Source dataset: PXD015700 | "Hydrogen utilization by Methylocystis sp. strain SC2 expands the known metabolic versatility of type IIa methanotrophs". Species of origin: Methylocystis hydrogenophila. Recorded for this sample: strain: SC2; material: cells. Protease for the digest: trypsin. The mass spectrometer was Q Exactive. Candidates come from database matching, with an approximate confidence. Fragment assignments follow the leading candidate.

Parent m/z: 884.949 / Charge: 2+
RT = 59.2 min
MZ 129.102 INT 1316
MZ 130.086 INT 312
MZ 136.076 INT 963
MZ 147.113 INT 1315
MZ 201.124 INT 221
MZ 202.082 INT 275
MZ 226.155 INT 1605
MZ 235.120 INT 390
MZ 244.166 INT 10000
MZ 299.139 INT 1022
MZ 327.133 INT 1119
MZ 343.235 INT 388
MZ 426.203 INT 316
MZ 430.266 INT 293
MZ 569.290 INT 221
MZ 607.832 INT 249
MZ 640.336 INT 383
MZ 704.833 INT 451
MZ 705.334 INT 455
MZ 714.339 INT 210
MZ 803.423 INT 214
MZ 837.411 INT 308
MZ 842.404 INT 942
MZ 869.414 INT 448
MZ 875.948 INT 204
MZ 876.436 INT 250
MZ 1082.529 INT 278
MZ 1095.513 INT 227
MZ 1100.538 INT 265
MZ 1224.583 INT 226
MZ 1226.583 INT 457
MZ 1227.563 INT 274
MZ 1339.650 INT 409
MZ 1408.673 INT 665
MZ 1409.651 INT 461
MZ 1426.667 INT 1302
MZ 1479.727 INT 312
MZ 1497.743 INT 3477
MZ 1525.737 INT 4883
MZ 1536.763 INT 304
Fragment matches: 147.113 y1 | 244.166 y2 | 343.235 y3 | 430.266 y4 | 607.832 y11(2+) | 327.133 b2 | 426.203 b3 | 869.414 b7 | 1095.513 b9 | 1426.667 b12 | 1525.737 b13 | 129.102 y1-H2O | 130.086 y1-NH3 | 226.155 y2-H2O | 1409.651 b12-NH3 | 704.833 b12-H2O(2+) | 299.139 a2 | 1497.743 a13 | 875.948 precursor-H2O(2+) | 876.436 precursor-NH3(2+) | 201.124 internal LS | 136.076 Imm-Y | 705.334 b12-H2O(2+) isotope
Best candidate: YYVEGTRPEMLSVPK
Confidence: 99%
Alternatives: -
Residues the ladder does not order: G5-R7, P8-E9, M10-L11